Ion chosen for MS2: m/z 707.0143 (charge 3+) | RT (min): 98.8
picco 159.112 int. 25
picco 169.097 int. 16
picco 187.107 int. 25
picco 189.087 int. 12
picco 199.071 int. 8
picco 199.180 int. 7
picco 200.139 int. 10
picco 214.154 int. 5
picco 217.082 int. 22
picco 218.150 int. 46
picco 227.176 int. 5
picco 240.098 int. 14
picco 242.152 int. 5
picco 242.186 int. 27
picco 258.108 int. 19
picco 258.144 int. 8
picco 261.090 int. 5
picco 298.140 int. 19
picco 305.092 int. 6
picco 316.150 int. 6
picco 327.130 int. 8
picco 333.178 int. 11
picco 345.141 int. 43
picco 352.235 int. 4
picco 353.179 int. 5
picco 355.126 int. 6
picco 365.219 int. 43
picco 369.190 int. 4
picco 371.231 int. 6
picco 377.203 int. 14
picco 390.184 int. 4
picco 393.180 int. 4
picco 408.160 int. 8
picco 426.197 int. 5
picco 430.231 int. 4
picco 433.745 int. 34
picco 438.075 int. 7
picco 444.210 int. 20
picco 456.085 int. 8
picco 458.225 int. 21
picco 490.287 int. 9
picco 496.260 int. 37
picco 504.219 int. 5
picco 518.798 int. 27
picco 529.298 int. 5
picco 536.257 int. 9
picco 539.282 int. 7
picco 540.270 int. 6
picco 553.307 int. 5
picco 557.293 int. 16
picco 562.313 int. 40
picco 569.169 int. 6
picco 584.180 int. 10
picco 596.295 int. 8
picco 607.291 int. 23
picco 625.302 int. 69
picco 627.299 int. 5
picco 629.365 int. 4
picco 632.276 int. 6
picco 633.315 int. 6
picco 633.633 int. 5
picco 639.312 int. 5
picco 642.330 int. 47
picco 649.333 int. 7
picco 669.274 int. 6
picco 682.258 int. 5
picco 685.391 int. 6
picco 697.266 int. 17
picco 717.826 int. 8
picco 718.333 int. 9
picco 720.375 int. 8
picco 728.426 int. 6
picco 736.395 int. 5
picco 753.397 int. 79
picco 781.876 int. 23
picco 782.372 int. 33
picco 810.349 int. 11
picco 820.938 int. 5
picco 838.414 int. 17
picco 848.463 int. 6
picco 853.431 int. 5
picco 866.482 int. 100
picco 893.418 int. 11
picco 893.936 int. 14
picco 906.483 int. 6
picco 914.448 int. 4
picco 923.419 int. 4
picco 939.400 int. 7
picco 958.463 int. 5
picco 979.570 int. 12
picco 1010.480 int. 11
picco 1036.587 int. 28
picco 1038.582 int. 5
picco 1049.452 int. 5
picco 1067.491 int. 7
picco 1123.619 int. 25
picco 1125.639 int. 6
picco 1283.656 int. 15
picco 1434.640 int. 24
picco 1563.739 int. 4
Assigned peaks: 866.48 y(7) | 753.40 y(6) | 625.30 y(5) | 642.33 y(11)^2 | 218.15 y(2) | 365.22 y(3) | 345.14 int(SEQ) | 562.31 y(10)^2 | 496.26 y(4) | 433.75 y(7)^2 | 782.37 y(13)^2 M+1 | 1036.59 y(9) | 518.80 y(9)^2 | 242.19 int(LK) | 159.11 a(2) | 187.11 b(2) | 1123.62 y(10) | 1434.64 y(12) | 781.88 y(13)^2 | 607.29 y(5)-18 | 217.08 int(SE) | 458.23 int(SEQL) | 444.21 b(4) | 298.14 b(3)-18 | 258.11 int(EQ) | 838.41 y(14)^2 | 169.10 b(2)-18 | 557.29 b(5) | 1283.66 y(11) | 240.10 int(EQ-18) | 893.94 y(15)-17^2 | 377.20 y(6)^2 | 979.57 y(8) | 189.09 int(SE-28) | 1010.48 y(17)^2 | 200.14 y(2)-18 | 490.29 y(8)^2 | 536.26 int(KEMF) | 718.33 y(12)^2 M+1 | 456.09 int(C(+47.98)C(+57.02)SG) | 199.07 int(SE-18) | 408.16 int(EMF) | 717.83 y(12)^2 | 327.13 int(SEQ-18) | 258.14 int(KE) | 199.18 int(IL-28) | 539.28 b(5)-18 | 371.23 int(LKE) | 316.15 b(3) | 305.09 int(C(+57.02)SG) | 685.39 b(6) | 848.46 y(7)-18 | 540.27 b(5)-17 | 214.15 int(QL-28) | 426.20 b(4)-18 | 261.09 int(EM) | 553.31 y(10)-18^2 | 242.15 int(QL) | 227.18 int(IL) | 529.30 a(5) | 393.18 int(LKC(+47.98))
Likeliest peptide: VSEQLKC(+47.98)C(+57.02)SGILKEMFAK
Match confidence: probable
Precursor mass error: +2.4 ppm
Explained intensity: 83%
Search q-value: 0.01
Protein match: Bromodomain-containing protein 4 (BRD4, O60885)
Taxon: Homo sapiens
Neutral mass: 2118.021 Da
Stretches of unproven order: A17-K18

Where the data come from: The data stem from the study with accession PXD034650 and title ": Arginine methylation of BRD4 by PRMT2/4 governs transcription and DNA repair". Sample origin: Homo sapiens. The study asks how PRMT2/4-mediated arginine methylation regulates BRD4 in transcription and DNA repair. Myc-BRD4 expressed in HEK293T cells was immunoprecipitated, gel-separated and digested to map arginine methylation sites by LC-MS/MS. Experimental condition: strain: HEK293T; material: Myc-BRD4 immunoprecipitate gel band; genotype: overexpression of Myc-BRD4. The protease here was trypsin. Fragmentation was carried out by HCD, with Orbitrap Fusion Lumos as the instrument.